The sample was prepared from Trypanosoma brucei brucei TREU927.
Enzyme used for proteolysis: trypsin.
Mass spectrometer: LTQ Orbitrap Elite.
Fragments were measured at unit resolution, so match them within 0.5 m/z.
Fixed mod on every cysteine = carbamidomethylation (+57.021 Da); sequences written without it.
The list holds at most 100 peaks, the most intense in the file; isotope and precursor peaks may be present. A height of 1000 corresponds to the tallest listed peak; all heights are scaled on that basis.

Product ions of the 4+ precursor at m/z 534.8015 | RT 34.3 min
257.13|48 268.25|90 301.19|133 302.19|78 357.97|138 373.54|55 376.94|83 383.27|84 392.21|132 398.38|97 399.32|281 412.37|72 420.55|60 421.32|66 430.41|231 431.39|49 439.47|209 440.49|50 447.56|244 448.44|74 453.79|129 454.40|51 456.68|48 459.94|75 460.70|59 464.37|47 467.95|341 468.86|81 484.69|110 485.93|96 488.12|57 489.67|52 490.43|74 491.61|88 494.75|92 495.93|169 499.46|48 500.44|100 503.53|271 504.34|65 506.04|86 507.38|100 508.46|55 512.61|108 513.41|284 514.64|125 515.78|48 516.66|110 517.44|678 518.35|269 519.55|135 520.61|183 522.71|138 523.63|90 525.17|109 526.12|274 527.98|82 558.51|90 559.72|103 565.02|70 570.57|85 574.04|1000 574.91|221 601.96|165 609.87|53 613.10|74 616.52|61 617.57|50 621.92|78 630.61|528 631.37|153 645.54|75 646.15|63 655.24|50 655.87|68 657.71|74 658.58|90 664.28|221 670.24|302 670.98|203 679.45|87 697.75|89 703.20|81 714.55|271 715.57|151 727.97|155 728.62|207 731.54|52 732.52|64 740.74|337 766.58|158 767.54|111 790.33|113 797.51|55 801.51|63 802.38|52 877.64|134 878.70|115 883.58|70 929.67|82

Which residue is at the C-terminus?
The residue is lysine (K).

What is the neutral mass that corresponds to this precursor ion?
2135.177 Da, which is the difference m/z − 1.00728 multiplied by 4.

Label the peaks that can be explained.
b10 2+ 574.04
b9 2+ 517.44
b11 2+ 630.61
b8 2+ 467.95
b13 2+ 740.74
y11 2+ 670.24
b7 2+ 399.32
y6 714.55
b6-H2O or b17 3+ 664.28
y10 2+ 601.96
y12 2+ 727.97
y6 isotope 715.57
y7 877.64
b4 398.38
b5 2+ 268.25
y4 558.51
y13 2+ 801.51
b7 797.51

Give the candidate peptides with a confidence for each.
RALGHFDHVLLYGVKPWK
Chance of being right: 99%

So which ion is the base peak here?
Peak at m/z 574.04, assigned b10 2+: the first 10 residues (RALGHFDHVL), charge 2+.

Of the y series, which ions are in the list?
y4, y6, y7, y10, y11, y12 and y13.

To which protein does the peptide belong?
Cytochrome C oxidase subunit VI, putative (Tb10.100.0160, Q38CL0), residues 84 to 101.